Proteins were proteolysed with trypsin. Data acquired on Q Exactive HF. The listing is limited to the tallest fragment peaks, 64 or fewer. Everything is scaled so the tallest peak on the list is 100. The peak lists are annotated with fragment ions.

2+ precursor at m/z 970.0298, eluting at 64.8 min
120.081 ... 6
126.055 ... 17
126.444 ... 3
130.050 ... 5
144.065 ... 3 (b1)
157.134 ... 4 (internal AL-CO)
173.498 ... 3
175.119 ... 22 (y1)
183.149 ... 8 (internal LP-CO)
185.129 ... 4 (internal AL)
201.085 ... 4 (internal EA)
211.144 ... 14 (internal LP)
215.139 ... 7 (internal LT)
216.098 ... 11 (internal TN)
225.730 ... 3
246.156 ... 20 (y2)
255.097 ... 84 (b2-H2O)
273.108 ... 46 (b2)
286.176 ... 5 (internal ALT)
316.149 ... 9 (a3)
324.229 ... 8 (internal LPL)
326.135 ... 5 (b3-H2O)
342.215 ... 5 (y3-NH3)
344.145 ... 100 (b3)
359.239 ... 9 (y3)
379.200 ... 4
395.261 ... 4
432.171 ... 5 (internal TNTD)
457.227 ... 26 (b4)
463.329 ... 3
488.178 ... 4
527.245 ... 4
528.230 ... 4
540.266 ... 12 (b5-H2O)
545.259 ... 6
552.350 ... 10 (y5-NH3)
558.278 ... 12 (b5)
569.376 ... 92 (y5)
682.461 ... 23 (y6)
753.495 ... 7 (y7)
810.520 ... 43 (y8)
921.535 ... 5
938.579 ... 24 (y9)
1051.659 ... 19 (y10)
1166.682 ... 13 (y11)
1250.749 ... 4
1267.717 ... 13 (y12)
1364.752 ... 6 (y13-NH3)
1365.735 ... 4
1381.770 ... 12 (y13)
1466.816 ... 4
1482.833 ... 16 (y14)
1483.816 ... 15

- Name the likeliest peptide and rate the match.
  [+42.0106]-TEALTNTDLQGALPLIAR
Match confidence: 99%

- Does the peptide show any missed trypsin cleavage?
  The peptide contains none.

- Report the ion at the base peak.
  That's b3 at m/z 344.145, in other words the first 3 residues (TEA), charge 1+.